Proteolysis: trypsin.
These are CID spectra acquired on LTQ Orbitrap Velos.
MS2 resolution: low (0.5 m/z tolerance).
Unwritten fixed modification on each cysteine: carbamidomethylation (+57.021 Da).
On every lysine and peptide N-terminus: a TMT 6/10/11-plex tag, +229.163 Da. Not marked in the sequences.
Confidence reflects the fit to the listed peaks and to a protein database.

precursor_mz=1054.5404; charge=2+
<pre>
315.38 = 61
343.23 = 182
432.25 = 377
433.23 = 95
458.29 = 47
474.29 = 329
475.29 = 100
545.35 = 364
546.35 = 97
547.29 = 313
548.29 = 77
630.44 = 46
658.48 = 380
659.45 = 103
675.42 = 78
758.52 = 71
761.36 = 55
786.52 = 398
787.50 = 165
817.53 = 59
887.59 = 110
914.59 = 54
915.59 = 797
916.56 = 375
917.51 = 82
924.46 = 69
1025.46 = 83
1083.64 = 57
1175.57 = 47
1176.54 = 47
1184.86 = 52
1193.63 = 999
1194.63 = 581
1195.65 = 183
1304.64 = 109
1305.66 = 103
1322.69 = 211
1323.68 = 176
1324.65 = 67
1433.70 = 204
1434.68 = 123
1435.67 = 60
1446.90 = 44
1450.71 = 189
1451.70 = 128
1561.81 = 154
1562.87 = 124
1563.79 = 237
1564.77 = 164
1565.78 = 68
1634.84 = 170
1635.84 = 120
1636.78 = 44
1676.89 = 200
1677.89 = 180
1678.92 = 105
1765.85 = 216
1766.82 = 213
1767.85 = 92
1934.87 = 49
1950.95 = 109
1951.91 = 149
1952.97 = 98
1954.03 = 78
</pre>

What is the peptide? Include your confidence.
IMALQEPATYVDDWAR 0.99

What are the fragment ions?
315.38 (a1), 343.23 (b1), 432.25 (y3), 433.23 (y3 isotope), 474.29 (b2), 475.29 (b2 isotope), 545.35 (b3), 546.35 (b3 isotope), 547.29 (y4), 548.29 (y4 isotope), 630.44 (a4), 658.48 (b4), 659.45 (b4 isotope), 758.52 (a5), 761.36 (y6), 786.52 (b5), 787.50 (b5 isotope), 887.59 (a6), 915.59 (b6), 916.56 (b6 isotope), 924.46 (y7), 1025.46 (y8), 1083.64 (b8), 1175.57 (y10-H2O), 1184.86 (b9), 1193.63 (y10), 1194.63 (y10 isotope), 1304.64 (y11-H2O), 1322.69 (y11), 1323.68 (y11 isotope), 1433.70 (y12-NH3), 1434.68 (y12-NH3 isotope), 1446.90 (b11), 1450.71 (y12), 1451.70 (y12 isotope), 1561.81 (b12), 1562.87 (b12 isotope), 1563.79 (y13), 1564.77 (y13 isotope), 1634.84 (y14), 1635.84 (y14 isotope), 1676.89 (b13), 1677.89 (b13 isotope), 1765.85 (y15), 1766.82 (y15 isotope)